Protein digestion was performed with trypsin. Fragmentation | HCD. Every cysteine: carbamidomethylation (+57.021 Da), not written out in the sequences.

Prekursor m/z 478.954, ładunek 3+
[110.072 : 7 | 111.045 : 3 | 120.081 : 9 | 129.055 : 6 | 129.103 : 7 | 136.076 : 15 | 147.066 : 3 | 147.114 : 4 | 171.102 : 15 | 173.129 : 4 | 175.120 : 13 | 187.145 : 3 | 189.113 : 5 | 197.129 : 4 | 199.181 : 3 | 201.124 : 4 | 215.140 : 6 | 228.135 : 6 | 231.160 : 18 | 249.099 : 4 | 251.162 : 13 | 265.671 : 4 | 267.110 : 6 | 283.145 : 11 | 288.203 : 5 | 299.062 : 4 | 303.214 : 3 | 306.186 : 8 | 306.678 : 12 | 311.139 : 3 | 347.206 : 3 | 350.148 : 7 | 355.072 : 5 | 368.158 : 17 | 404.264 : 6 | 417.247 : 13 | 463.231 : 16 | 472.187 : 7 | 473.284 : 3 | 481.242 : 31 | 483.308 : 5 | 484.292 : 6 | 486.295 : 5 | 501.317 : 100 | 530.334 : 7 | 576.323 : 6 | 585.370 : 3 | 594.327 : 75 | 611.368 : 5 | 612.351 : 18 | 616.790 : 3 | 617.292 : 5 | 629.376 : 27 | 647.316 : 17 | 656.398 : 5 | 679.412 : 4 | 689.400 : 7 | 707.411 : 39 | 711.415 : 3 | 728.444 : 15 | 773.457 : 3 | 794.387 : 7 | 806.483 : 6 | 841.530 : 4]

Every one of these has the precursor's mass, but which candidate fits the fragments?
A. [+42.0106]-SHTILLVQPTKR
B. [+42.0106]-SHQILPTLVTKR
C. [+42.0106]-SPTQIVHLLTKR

Answer: A

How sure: 0.99
Fragment matches: [(110.072, "imm(H)"), (175.120, "y_1"), (187.145, "int(TI-CO)"), (197.129, "int(TI-H2O)"), (215.140, "int(TI)"), (228.135, "int(VQ)"), (249.099, "b_2-H2O"), (251.162, "y_4²⁺"), (267.110, "b_2"), (303.214, "y_2"), (306.186, "y_5-H2O²⁺"), (306.678, "y_5-NH3²⁺"), (350.148, "b_3-H2O"), (368.158, "b_3"), (404.264, "y_3"), (463.231, "b_4-H2O"), (481.242, "b_4"), (483.308, "y_4-H2O"), (484.292, "y_4-NH3"), (501.317, "y_4"), (594.327, "b_5"), (611.368, "y_5-H2O"), (612.351, "y_5-NH3"), (629.376, "y_5"), (679.412, "a_6"), (689.400, "b_6-H2O"), (707.411, "b_6"), (711.415, "y_6-NH3"), (728.444, "y_6"), (806.483, "b_7"), (841.530, "y_7")]